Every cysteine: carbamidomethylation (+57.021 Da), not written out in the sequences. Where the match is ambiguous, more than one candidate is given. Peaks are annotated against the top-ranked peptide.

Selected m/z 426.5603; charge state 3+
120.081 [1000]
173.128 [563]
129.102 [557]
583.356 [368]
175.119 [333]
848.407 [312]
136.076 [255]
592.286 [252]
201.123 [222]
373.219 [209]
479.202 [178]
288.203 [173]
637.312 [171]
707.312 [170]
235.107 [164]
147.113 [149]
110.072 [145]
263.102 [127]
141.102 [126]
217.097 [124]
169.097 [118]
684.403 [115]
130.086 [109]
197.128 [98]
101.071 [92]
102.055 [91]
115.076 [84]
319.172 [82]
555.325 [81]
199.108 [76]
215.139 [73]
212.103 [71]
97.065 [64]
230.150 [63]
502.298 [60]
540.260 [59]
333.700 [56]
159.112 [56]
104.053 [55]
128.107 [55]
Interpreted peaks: 104.053 imm M | 120.081 imm F | 173.128 a2 | 175.119 y1 | 201.123 b2 | 540.260 y4 | 637.312 y5 | 848.407 y7
Proposed peptide: TVTKPNPSFMR 99%
PTMs: none; Monoisotopic mass: 1276.6598 Da; Matched intensity: 38%; Neutral mass: 1276.659 Da; Residues whose order the peaks leave open: T1-V2, T3-K4, P5-N6, S8-M10

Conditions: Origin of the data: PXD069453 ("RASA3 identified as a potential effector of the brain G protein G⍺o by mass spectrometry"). Derived from Mus musculus. The digestion used trypsin. Fragmentation by HCD; spectra measured on Q Exactive Plus.